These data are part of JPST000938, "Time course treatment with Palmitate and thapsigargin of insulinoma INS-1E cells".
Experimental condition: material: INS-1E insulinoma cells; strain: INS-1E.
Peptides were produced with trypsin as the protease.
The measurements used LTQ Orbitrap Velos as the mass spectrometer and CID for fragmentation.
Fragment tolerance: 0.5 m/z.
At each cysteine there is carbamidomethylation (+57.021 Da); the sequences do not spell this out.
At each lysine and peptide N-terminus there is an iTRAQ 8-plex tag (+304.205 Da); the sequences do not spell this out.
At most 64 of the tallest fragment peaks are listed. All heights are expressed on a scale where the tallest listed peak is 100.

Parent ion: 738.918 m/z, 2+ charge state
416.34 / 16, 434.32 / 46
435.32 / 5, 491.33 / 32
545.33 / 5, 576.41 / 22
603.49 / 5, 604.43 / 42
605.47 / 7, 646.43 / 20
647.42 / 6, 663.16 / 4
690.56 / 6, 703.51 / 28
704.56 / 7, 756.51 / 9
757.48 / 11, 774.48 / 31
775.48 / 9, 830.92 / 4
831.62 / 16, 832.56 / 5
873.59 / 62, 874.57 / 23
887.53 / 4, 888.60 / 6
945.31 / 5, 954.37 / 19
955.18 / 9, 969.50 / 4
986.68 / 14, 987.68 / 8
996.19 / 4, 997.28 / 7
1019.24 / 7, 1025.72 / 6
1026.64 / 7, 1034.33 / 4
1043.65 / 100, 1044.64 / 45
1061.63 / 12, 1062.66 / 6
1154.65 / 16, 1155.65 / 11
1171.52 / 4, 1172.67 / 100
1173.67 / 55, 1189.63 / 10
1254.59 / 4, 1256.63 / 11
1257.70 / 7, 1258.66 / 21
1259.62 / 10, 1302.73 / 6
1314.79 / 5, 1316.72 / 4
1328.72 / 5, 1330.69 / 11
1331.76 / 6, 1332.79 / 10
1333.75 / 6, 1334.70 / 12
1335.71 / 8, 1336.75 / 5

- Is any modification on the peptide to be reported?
  No, none.

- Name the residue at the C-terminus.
  Arginine (R).

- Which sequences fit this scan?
  EGIVQTEQIR
ID confidence: near certain

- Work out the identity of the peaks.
  416.34 (y3) | 545.33 (y4) | 646.43 (y5) | 774.48 (y6) | 873.59 (y7) | 986.68 (y8) | 1043.65 (y9) | 434.32 (b1) | 491.33 (b2) | 604.43 (b3) | 703.51 (b4) | 831.62 (b5) | 1061.63 (b7) | 1189.63 (b8) | 1302.73 (b9) | 756.51 (y6-H2O) | 757.48 (y6-NH3) | 969.50 (y8-NH3) | 1025.72 (y9-H2O) | 1026.64 (y9-NH3) | 1172.67 (b8-NH3) | 576.41 (a3) | 435.32 (b1 iso1) | 605.47 (b3 iso1) | 647.42 (y5 iso1) | 704.56 (b4 iso1) | 775.48 (y6 iso1) | 832.56 (b5 iso1) | 874.57 (y7 iso1) | 987.68 (y8 iso1) | 1044.64 (y9 iso1) | 1062.66 (b7 iso1) | 1173.67 (b8-NH3 iso1)

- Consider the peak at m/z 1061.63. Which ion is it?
  The ion b7 gives the peak at m/z 1061.63; it corresponds to the first 7 residues (EGIVQTE), charge 1+.

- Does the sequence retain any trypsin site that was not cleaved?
  Count: 0.

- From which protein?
  Parafibromin (Cdc73, Q4V8C8, Rattus norvegicus), residues 162 to 171.

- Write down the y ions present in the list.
  y3, y4, y5, y6, y7, y8 and y9.